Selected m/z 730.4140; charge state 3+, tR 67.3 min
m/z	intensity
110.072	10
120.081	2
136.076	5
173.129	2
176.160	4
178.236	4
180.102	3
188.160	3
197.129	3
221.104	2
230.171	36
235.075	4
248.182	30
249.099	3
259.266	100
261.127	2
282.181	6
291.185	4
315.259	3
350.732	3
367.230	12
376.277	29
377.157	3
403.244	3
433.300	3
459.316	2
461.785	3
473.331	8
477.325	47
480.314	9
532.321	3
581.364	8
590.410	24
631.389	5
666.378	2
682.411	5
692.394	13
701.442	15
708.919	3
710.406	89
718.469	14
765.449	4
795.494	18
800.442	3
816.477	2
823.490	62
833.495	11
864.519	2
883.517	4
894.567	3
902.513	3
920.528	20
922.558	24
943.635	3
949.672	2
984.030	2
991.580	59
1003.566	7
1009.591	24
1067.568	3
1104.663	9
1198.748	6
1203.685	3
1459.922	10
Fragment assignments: 110.072 = imm(H); 230.171 = whole tag; 235.075 = internal M(ox)S; 261.127 = internal LM(ox); 282.181 = b3-H2O++; 291.185 = b3++; 350.732 = y4-H2O++; 367.230 = b1; 376.277 = y1; 403.244 = b5-H2O++; 459.316 = y2-H2O; 461.785 = b6++; 477.325 = y2; 480.314 = b2; 581.364 = b3; 590.410 = y3; 682.411 = a4; 692.394 = b4-H2O; 701.442 = y4-NH3; 710.406 = b4; 718.469 = y4; 795.494 = a5; 823.490 = b5; 833.495 = y5; 894.567 = a6; 902.513 = y6-H2O; 920.528 = y6; 922.558 = b6; 991.580 = b7-H2O; 1003.566 = y7-CH4SO; 1009.591 = b7; 1067.568 = y7; 1104.663 = b8-H2O; 1203.685 = y9-CH4SO
Rank 1: (tmt)-HLTEIVSLM(ox)SDQLTK(tmt) - 0.99
Modified residues: a TMT 6/10/11-plex tag on the N-terminus, oxidation on M9 and a TMT 6/10/11-plex tag on K15 | Error: +1.0 ppm | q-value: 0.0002 | Protein: Negative regulator of genetic competence ClpC/MecB (clpC, P37571) | Residues: 718-732 | Protein's organism: Bacillus subtilis | Order not shown by the fragments: none

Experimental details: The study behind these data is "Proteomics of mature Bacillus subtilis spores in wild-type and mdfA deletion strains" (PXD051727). The specimen is from Bacillus subtilis PY79. Sample conditions: strain: PY79; material: mature spores; extract: high pH reversed-phase peptide fraction; fraction: 7. Digest: trypsin. Instrument | Orbitrap Fusion.